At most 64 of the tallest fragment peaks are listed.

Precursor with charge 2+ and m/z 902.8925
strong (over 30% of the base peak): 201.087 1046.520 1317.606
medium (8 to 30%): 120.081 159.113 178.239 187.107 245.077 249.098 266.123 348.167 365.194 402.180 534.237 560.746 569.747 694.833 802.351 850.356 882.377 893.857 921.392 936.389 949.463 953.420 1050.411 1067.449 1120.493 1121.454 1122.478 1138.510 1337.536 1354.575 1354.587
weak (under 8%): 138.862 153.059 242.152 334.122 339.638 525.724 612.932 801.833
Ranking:
* QHVWESDANAFSVAED	probable
Monoisotopic mass: 1803.7700 Da
Intensity explained: 39%
Backbone bonds with an ion: 7 of 15
Protein's organism: Trichoplusia ni
Peptide ends: one end was not made by the enzyme
Residues whose order the peaks leave open: Q1-H2, W4-D7, F11-V13, A14-D16
Labelled peaks:
120.081 → Imm-F
245.077 → y2-18
249.098 → b2-17
266.123 → b2
334.122 → y3
348.167 → b3-17
365.194 → b3
525.724 → b9-17^2
534.237 → b9^2
560.746 → b10-18^2
569.747 → b10^2
882.377 → b7
936.389 → b8-17
953.420 → b8
1050.411 → b9-17
1067.449 → b9
1120.493 → b10-18
1121.454 → b10-17
1138.510 → b10
1354.587 → b12-18

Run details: Species in the dataset: Spodoptera frugiperda and Trichoplusia ni. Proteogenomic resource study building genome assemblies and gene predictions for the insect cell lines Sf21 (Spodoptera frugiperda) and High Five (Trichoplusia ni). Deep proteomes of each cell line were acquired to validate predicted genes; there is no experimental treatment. Recorded for this sample: strain: High Five; material: cells; extract: tryptic peptides, high pH reversed-phase prefractionated; method: MaxQuant Andromeda peak list, HCD FTMS. The sample was digested using trypsin. Note that fragments of known charge are reported as if singly charged.